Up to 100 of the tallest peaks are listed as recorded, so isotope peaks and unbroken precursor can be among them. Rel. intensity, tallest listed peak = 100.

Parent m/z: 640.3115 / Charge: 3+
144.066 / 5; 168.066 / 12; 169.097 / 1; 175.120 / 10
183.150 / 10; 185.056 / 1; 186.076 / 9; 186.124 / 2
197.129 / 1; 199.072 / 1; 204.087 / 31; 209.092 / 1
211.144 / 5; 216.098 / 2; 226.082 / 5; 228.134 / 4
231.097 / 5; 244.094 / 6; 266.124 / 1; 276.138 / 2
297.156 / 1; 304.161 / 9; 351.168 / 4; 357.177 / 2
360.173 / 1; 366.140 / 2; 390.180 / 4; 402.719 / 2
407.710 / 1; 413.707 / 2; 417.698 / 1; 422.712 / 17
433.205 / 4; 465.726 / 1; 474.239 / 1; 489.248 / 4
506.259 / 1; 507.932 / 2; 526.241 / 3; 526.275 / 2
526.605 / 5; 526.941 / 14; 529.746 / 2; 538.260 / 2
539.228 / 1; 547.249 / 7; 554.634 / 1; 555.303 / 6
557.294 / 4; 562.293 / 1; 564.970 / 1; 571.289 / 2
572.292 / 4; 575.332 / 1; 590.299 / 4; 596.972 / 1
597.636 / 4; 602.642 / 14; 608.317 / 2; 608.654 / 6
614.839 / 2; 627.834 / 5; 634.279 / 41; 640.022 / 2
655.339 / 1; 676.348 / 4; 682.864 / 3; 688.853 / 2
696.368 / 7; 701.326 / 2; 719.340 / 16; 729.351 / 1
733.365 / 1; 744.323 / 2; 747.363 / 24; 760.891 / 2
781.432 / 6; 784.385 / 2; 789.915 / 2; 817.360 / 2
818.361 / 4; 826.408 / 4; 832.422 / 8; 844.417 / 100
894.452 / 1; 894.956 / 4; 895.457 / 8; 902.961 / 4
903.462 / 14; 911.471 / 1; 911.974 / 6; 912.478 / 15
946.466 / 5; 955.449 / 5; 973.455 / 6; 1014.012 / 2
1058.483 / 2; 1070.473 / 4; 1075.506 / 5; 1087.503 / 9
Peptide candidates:
- M(ox)KNVTELNEPLSNEER (99%)
Modifications: oxidation on M1; Calculated monoisotopic mass: 1917.9102 Da; Precursor error: +1.3 ppm; Explained intensity: 58%; Bond coverage: 14 of 15; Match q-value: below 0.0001; Protein match: 14-3-3 protein gamma (Ywhag, P61982); Protein's organism: Mus musculus; Measured neutral mass: 1917.913 Da
Assigned peaks:
y7	844.417
y5	634.279
y6	747.363
y7^2	422.712
b6	719.340
internal-PL-CO	183.150
y1	175.120
y2	304.161
y9	1087.503
b7	832.422
y4	547.249
internal-NE	244.094
y8	973.455
b8	946.466
internal-NE-H2O	226.082
y8-H2O	955.449
internal-PL	211.144
internal-TE	231.097
b9	1075.506
y9-NH3	1070.473
y7-H2O	826.408
b4	489.248
y3	433.205
b6-H2O^2	351.168
b5	590.299
b5-H2O	572.292
internal-LN	228.134
b3	390.180
y7-H2O^2	413.707
internal-NE-CO	216.098
b2	276.138
internal-ELN	357.177
b9^2	538.260
b9-NH3	1058.483
b6-H2O	701.326
b9-NH3^2	529.746
b6-CH4SO	655.339
y6-H2O	729.351
b6^2	360.173
b7-H2O^2	407.710

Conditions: The peptides were measured without protease digestion. What were the spectra measured on? Q Exactive.